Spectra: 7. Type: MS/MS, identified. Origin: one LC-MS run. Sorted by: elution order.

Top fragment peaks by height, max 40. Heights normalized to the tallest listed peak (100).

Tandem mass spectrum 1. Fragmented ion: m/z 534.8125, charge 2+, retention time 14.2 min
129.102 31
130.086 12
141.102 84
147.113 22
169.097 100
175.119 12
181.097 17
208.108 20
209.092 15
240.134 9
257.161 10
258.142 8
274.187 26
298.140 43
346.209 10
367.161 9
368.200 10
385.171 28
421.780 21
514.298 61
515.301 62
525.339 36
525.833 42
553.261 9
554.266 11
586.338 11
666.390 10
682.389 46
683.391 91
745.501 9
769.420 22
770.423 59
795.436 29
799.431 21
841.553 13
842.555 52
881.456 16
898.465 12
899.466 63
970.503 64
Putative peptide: IRGPIEEVR
ID confidence: 90%
Also possible: none in contention
Molecular formula: C46H81N15O14
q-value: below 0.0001
Species: Akkermansia muciniphila
Neutral mass: 1067.610 Da
Residues the ladder does not order: I1-R2, G3-E6
Explained peaks: {"y1": 175.119, "y2-NH3": 257.161, "y2": 274.187, "b6": 666.390, "b7": 795.436, "y7": 799.431}

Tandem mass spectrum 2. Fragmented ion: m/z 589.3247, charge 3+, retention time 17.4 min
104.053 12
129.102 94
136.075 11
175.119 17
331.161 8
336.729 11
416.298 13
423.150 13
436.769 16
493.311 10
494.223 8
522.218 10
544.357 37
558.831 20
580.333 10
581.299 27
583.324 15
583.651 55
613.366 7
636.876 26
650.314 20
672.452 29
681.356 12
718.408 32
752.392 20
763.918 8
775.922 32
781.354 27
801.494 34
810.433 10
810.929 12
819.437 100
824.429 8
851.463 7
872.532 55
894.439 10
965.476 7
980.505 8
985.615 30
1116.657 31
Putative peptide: KSDYGVMLAEKQKLR
ID confidence: 99%
Also possible: none in contention
Molecular formula: C77H132N22O23S
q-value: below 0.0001
Species: Akkermansia muciniphila
Neutral mass: 1764.952 Da
Residues the ladder does not order: G5-V6, K13-L14
Explained peaks: {"Imm-M": 104.053, "Imm-Y": 136.075, "y1": 175.119, "b3": 331.161, "y5^2": 336.729, "y3": 416.298, "internal SDYG": 423.150, "y7^2": 436.769, "y8^2": 493.311, "b4": 494.223, "y4": 544.357, "y9^2": 558.831, "prec-H2O^3": 583.324, "prec-NH3^3": 583.651, "y11^2": 636.876, "b6": 650.314, "y5": 672.452, "y12^2": 718.408, "y13^2": 775.922, "b7": 781.354, "y6": 801.494, "y14-H2O^2": 810.433, "y14-NH3^2": 810.929, "y14^2": 819.437, "y7": 872.532, "b8": 894.439, "b9": 965.476, "y8": 985.615, "y9": 1116.657}
Likely co-fragmented peptide: QAEVAGNYLSK, charge 2, m/z 590.30; its peaks: y6 681.356, y7 752.392, y8 851.463, y9 980.505

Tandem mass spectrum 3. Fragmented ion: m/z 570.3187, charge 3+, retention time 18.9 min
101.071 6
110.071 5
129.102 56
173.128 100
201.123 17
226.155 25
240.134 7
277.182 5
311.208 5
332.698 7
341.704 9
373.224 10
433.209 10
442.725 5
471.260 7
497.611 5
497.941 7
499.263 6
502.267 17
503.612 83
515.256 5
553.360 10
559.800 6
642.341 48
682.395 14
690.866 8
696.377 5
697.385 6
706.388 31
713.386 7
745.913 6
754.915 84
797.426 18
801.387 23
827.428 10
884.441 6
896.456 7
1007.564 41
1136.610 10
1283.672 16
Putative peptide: TVPKFEPLDEHRIK
ID confidence: 99%
Also possible: none in contention
Molecular formula: C78H125N21O22
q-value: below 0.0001
Species: Akkermansia muciniphila
Neutral mass: 1707.934 Da
Residues the ladder does not order: T1-V2, P7-L8, H11-K14
Explained peaks: {"Imm-H": 110.071, "y1-H2O": 129.102, "a2": 173.128, "b2": 201.123, "internal PK": 226.155, "y4^2": 277.182, "y5-H2O^2": 332.698, "y5^2": 341.704, "internal PKF": 373.224, "y11^3": 471.260, "internal PKFE": 502.267, "y12^3": 503.612, "y4": 553.360, "y9-H2O^2": 559.800, "y10^2": 642.341, "y5": 682.395, "y11-H2O^2": 697.385, "y11^2": 706.388, "y12-H2O^2": 745.913, "y12^2": 754.915, "y6": 797.426, "y8": 1007.564, "y9": 1136.610, "y10": 1283.672}

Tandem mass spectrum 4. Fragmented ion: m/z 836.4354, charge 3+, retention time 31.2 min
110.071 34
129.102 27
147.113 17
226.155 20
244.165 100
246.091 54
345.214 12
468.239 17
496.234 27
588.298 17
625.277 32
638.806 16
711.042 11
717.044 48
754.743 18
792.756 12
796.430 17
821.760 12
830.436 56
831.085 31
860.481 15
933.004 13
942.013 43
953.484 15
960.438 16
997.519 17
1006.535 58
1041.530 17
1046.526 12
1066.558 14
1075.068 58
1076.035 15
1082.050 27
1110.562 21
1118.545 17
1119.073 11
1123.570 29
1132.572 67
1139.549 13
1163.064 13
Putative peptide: MNIHEYQAKQLFERFGVATPK
ID confidence: 90%
Also possible: none in contention
Molecular formula: C114H175N31O31S
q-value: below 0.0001
Species: Akkermansia muciniphila
Neutral mass: 2506.284 Da
Residues the ladder does not order: Q7-V17
Explained peaks: {"Imm-H": 110.071, "y1-H2O": 129.102, "y1": 147.113, "y2-H2O": 226.155, "y2": 244.165, "b2": 246.091, "y3": 345.214, "a4": 468.239, "b4": 496.234, "b5": 625.277, "y18^3": 717.044, "y19^3": 754.743, "y20^3": 792.756, "prec-H2O^3": 830.436, "y15^2": 860.481, "y16-H2O^2": 933.004, "y16^2": 942.013, "y17^2": 1006.535, "b17^2": 1046.526, "y18-NH3^2": 1066.558, "y18^2": 1075.068, "b18^2": 1082.050, "b19-H2O^2": 1123.570, "b19^2": 1132.572}

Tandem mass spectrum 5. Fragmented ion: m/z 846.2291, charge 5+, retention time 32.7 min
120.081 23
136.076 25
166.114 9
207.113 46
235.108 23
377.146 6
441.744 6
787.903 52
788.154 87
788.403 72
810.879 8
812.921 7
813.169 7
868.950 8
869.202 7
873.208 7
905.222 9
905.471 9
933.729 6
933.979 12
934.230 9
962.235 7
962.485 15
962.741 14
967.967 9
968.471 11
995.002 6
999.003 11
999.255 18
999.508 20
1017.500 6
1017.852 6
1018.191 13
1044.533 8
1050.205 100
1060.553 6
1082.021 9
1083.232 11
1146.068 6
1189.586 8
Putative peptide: AYFNDGAQLVPPHDKAVIKEVNSLTSEEYEPLPEDRR
ID confidence: 90%
Also possible: none in contention
Molecular formula: C187H288N50O62
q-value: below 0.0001
Species: Akkermansia muciniphila
Neutral mass: 4226.109 Da
Residues the ladder does not order: A1-Y2, F3-L9, P12-I18, N22-L24, T25-E30, P31-D35
Explained peaks: {"Imm-F": 120.081, "Imm-Y": 136.076, "y2^2": 166.114, "a2": 207.113, "b2": 235.108, "internal FND": 377.146, "y7^2": 441.744, "y13^2": 810.879, "y16^2": 967.967, "y16^2 M+1": 968.471, "y17^2": 1017.500, "y26^3": 1017.852, "y26^3 M+1": 1018.191, "y27^3": 1050.205, "y18^2": 1082.021, "y28^3": 1083.232, "y19^2": 1146.068}

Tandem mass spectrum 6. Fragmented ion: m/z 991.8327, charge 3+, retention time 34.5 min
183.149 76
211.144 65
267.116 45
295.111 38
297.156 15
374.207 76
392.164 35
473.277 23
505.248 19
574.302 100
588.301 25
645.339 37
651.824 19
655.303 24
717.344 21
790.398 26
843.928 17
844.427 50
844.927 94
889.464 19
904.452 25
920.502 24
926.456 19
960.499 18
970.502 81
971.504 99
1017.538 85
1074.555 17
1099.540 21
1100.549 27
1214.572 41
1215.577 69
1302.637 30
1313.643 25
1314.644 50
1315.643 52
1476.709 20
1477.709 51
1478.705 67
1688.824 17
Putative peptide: DYVIRQELPLQSNDPMNAVDLDTAQK
ID confidence: 90%
Also possible: none in contention
Molecular formula: C127H205N35O45S
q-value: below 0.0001
Species: Akkermansia muciniphila
Neutral mass: 2972.476 Da
Residues the ladder does not order: D1-E7, P9-D14, P15-M16, D20-T23, A24-K26
Explained peaks: {"y12^2": 651.824, "y7": 790.398, "y8": 889.464, "b7": 904.452, "y9": 960.499, "b8": 1017.538, "y10": 1074.555, "y12": 1302.637, "b23^2": 1314.644}
Likely co-fragmented peptide: MYPIYVDEPDIAPAQMK, charge 2, m/z 990.98; its peaks: b2 295.111, b3 392.164, b4 505.248, y5 574.302, y6 645.339, y9 970.502, y11 1214.572, y12 1313.643, y13 1476.709

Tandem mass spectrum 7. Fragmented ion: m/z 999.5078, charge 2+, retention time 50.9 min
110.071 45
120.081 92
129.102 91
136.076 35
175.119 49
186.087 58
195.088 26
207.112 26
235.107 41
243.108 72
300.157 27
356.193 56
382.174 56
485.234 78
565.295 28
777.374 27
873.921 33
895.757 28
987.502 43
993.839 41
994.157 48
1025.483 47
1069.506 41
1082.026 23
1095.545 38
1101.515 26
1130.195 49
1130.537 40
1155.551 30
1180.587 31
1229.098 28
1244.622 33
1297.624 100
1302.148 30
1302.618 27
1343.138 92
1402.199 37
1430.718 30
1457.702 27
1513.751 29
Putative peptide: NAGLEPVWKDWDAALDVV
ID confidence: 90%
Also possible: none in contention
Molecular formula: C92H136N22O28
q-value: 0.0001
Species: Akkermansia muciniphila
Neutral mass: 1997.001 Da
Residues the ladder does not order: N1-A2, P6-A14, L15-V18
Explained peaks: {"b2": 186.087, "b3": 243.108, "b4": 356.193, "b5": 485.234, "b14^2": 777.374, "y13": 1513.751}

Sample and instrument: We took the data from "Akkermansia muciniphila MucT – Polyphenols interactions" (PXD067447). Origin (species): Akkermansia muciniphila ATCC BAA-835. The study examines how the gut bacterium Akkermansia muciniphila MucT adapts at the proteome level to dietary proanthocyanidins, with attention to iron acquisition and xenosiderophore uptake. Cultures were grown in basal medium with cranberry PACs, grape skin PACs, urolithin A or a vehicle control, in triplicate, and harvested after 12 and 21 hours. Sample conditions: strain: MucT (ATCC BAA-835); material: cells; medium: basal medium; treatment: vehicle control; time: 12 h. Digested with trypsin. The peptide ions were fragmented by HCD; the mass spectrometer was Orbitrap Exploris 480.